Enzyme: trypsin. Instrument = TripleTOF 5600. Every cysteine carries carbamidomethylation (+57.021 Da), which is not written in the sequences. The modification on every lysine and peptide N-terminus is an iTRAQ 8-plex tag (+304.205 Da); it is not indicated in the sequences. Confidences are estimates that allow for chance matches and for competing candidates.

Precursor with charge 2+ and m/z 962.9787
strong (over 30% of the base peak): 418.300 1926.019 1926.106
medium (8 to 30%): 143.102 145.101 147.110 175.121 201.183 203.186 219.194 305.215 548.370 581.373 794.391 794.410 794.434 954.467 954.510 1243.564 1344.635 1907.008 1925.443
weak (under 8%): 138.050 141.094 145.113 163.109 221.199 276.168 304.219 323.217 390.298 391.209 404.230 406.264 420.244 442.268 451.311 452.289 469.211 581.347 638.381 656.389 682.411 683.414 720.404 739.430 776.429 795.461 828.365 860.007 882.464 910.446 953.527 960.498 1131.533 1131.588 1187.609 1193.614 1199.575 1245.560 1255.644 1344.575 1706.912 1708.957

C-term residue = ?
R, arginine.

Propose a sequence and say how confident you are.
LYTGNYDQYVQTR
How sure: 99%

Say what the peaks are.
{"y1": 175.121, "y2": 276.168, "y3": 404.230, "y6": 794.410, "y10": 1243.564, "y11": 1344.635, "b1": 418.300, "b3": 682.411, "b4": 739.430, "a1": 390.298, "prec-17^2": 954.467, "tag ion": 305.215}